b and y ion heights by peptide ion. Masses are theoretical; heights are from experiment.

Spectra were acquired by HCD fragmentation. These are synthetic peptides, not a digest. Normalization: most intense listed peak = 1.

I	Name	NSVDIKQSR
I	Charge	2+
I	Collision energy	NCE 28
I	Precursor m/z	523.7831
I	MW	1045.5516
#Peak m/z | height | Ion
175.119 | 0.110 | y1
202.082 | 0.320 | b2
262.151 | 0.070 | y2
301.151 | 0.200 | b3
316.198 | 0.060 | y5++
373.711 | 0.110 | y6++
390.210 | 0.200 | y3
416.178 | 0.260 | b4
423.246 | 0.460 | y7++
466.762 | 0.370 | y8++
518.305 | 0.410 | y4
529.262 | 0.050 | b5
631.389 | 0.370 | y5
746.416 | 1.000 | y6
785.415 | 0.020 | b7
845.484 | 0.330 | y7
932.516 | 0.050 | y8
END

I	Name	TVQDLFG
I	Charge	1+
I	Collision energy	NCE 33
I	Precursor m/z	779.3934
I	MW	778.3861
#Peak m/z | height | Ion
201.123 | 0.580 | b2
223.108 | 0.220 | y2
329.182 | 0.510 | b3
444.209 | 1.000 | b4
557.293 | 0.160 | b5
END

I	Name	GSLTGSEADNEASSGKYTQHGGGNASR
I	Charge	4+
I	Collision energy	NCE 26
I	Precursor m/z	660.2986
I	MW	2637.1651
#Peak m/z | height | Ion
145.061 | 0.050 | b2
175.119 | 0.030 | y1
258.145 | 0.030 | b3
359.193 | 0.210 | b4
378.181 | 0.050 | y8++
416.214 | 0.020 | b5
503.246 | 0.020 | b6
504.252 | 0.010 | y5
561.274 | 0.030 | y6
574.266 | 0.040 | y11++
607.614 | 0.040 | y18+++
618.295 | 0.140 | y7
638.313 | 0.060 | y12++
645.956 | 0.090 | y19+++
666.824 | 0.060 | y13++
669.635 | 0.230 | y20+++
710.340 | 0.080 | y14++
712.649 | 0.230 | y21+++
741.660 | 0.300 | y22+++
753.856 | 0.180 | y15++
760.667 | 1.000 | y23+++
789.374 | 0.230 | y16++
794.350 | 0.950 | y24+++
832.044 | 0.070 | y25+++
853.896 | 0.080 | y17++
910.917 | 0.090 | y18++
968.431 | 0.080 | y19++
1003.949 | 0.100 | y20++
1140.497 | 0.020 | y23++
END

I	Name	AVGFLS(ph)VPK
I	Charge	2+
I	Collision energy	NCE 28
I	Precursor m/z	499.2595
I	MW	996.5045
#Peak m/z | height | Ion
147.113 | 0.040 | y1
171.113 | 0.610 | b2
228.134 | 0.140 | b3
244.166 | 0.210 | y2
343.234 | 0.040 | y3
375.203 | 0.030 | b4
385.696 | 0.030 | y6++
414.207 | 0.020 | y7++
463.741 | 0.070 | y8++
510.232 | 0.070 | y4
623.316 | 0.060 | y5
770.385 | 0.060 | y6
827.406 | 1.000 | y7
926.475 | 0.010 | y8
END

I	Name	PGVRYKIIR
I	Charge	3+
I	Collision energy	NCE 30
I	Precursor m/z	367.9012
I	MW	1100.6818
#Peak m/z | height | Ion
155.081 | 0.030 | b2
175.119 | 0.080 | y1
288.203 | 0.040 | y2
351.208 | 0.010 | b6++
401.287 | 0.050 | y3
407.750 | 0.010 | b7++
424.777 | 0.020 | y6++
474.311 | 0.090 | y7++
502.822 | 1.000 | y8++
529.382 | 0.020 | y4
692.445 | 0.030 | y5
701.409 | 0.010 | b6
814.493 | 0.010 | b7
END

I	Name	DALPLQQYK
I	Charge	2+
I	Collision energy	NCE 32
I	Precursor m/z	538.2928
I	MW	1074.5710
#Peak m/z | height | Ion
147.113 | 0.030 | y1
187.071 | 0.370 | b2
300.155 | 0.060 | b3
310.176 | 0.030 | y2
388.719 | 0.550 | y6++
438.235 | 0.060 | y3
445.261 | 0.060 | y7++
566.293 | 0.120 | y4
679.377 | 0.150 | y5
776.430 | 1.000 | y6
889.514 | 0.040 | y7
END

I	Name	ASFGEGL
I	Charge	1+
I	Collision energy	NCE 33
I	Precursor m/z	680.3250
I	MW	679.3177
#Peak m/z | height | Ion
132.102 | 0.370 | y1
159.076 | 0.370 | b2
189.123 | 1.000 | y2
306.145 | 0.260 | b3
318.166 | 0.180 | y3
363.166 | 0.510 | b4
375.187 | 0.290 | y4
492.209 | 0.170 | b5
522.256 | 0.450 | y5
549.230 | 0.060 | b6
609.288 | 0.030 | y6
END

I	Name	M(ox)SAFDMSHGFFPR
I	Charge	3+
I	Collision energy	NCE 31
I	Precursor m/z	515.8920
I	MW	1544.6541
#Peak m/z | height | Ion
175.119 | 0.130 | y1
235.075 | 0.320 | b2
272.172 | 0.210 | y2
306.112 | 0.130 | b3
380.698 | 0.460 | y6++
419.240 | 0.200 | y3
424.214 | 0.250 | y7++
489.734 | 0.390 | y8++
547.248 | 0.930 | y9++
566.309 | 0.190 | y4
568.207 | 0.020 | b5
620.782 | 0.940 | y10++
623.330 | 1.000 | y5
656.301 | 0.460 | y11++
699.817 | 0.260 | y12++
760.389 | 0.360 | y6
847.421 | 0.380 | y7
978.461 | 0.120 | y8
1093.488 | 0.150 | y9
1240.557 | 0.010 | y10
END

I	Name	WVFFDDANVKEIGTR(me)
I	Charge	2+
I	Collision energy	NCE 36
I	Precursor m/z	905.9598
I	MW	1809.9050
#Peak m/z | height | Ion
189.135 | 0.220 | y1
286.155 | 1.000 | b2
347.204 | 0.250 | y3
433.223 | 0.120 | b3
460.288 | 0.400 | y4
501.291 | 0.140 | y9++
558.804 | 0.100 | y10++
589.330 | 0.430 | y5
616.318 | 0.170 | y11++
689.852 | 0.200 | y12++
717.425 | 0.560 | y6
763.386 | 0.320 | y13++
816.494 | 0.300 | y7
930.537 | 0.410 | y8
1001.574 | 0.610 | y9
1116.601 | 0.490 | y10
1231.628 | 0.650 | y11
1378.696 | 0.530 | y12
1525.765 | 0.560 | y13
END

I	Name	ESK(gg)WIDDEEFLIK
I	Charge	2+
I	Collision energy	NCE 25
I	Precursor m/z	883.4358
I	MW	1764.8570
#Peak m/z | height | Ion
147.113 | 0.230 | y1
260.197 | 0.230 | y2
373.281 | 0.160 | y3
459.220 | 0.510 | b3
520.349 | 0.100 | y4
645.299 | 0.160 | b4
649.392 | 0.100 | y5
697.299 | 0.060 | b10++
753.841 | 0.040 | b11++
758.383 | 0.190 | b5
775.398 | 0.360 | y11++
778.435 | 0.140 | y6
818.914 | 0.170 | y12++
893.461 | 0.240 | y7
1008.488 | 0.990 | y8
1121.573 | 1.000 | y9
1307.652 | 0.820 | y10
END

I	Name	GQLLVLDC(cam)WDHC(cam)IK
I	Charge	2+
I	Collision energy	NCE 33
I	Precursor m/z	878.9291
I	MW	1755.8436
#Peak m/z | height | Ion
147.113 | 0.070 | y1
186.087 | 0.920 | b2
260.197 | 0.020 | y2
299.171 | 1.000 | b3
412.255 | 0.280 | b4
420.228 | 0.140 | y3
509.715 | 0.020 | y7++
511.324 | 0.110 | b5
557.286 | 0.350 | y4
567.229 | 0.020 | y8++
623.771 | 0.100 | y9++
624.408 | 0.020 | b6
672.313 | 0.130 | y5
673.305 | 0.110 | y10++
729.847 | 0.080 | y11++
786.389 | 0.050 | y12++
858.393 | 0.080 | y6
1018.423 | 0.230 | y7
1133.450 | 0.370 | y8
1246.534 | 0.610 | y9
1345.603 | 0.390 | y10
1458.687 | 0.170 | y11
1571.771 | 0.050 | y12
END

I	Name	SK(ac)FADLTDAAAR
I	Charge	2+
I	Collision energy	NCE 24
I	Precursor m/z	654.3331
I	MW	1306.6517
#Peak m/z | height | Ion
175.119 | 0.020 | y1
246.156 | 0.040 | y2
258.145 | 0.740 | b2
317.193 | 0.030 | y3
388.230 | 0.060 | y4
405.213 | 0.310 | b3
476.250 | 0.080 | b4
503.257 | 0.080 | y5
525.764 | 0.010 | y10++
591.277 | 0.070 | b5
604.305 | 0.240 | y6
610.817 | 0.050 | y11++
704.361 | 0.050 | b6
717.389 | 0.150 | y7
805.409 | 0.020 | b7
832.416 | 0.290 | y8
903.453 | 0.490 | y9
920.436 | 0.010 | b8
991.473 | 0.010 | b9
1050.521 | 1.000 | y10
1062.510 | 0.010 | b10
END